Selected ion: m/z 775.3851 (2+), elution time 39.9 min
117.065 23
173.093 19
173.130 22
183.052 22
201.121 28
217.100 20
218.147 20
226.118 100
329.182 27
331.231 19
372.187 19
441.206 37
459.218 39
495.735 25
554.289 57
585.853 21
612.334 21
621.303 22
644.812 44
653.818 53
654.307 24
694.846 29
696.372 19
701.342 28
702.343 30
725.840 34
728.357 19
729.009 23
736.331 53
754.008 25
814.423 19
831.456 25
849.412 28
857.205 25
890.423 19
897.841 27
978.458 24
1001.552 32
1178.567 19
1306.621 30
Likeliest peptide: [Carbamyl]-TVQSLEIDLDSMR
Est. probability: 90%
Modifications: carbamylation on the N-terminus; Formula: C63H108N18O25S; Theoretical neutral mass: 1548.7454 Da; Share of listed intensity explained: 60%; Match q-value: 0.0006; From protein: Keratin, type I cytoskeletal 18 (KRT18, P05783); Residues: 302-314; Organism: Homo sapiens; Precursor neutral mass: 1548.756 Da; Order not fixed by the main ion series: T1-V2, L9-R13
Ion assignments: 226.118 b2-H2O | 554.289 b5-H2O | 736.331 y6 | 653.818 y11++ | 644.812 y11-H2O++ | 459.218 b4 | 441.206 b4-H2O | 1306.621 y11 | 694.846 y12-NH3++ | 201.121 int(SL) | 849.412 y7 | 701.342 b6 | 329.182 int(QSL) | 978.458 y8 | 117.065 a1 | 621.303 y5 | 173.130 int(SL-CO) | 814.423 b7 | 1178.567 y10 | 372.187 b3

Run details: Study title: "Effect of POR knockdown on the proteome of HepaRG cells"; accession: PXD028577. Species of origin: Homo sapiens. Experimental condition: strain: HepaRG; material: differentiated HepaRG cells. The proteins had been digested by trypsin. The instrument used was 6550 iFunnel Q-TOF LC/MS.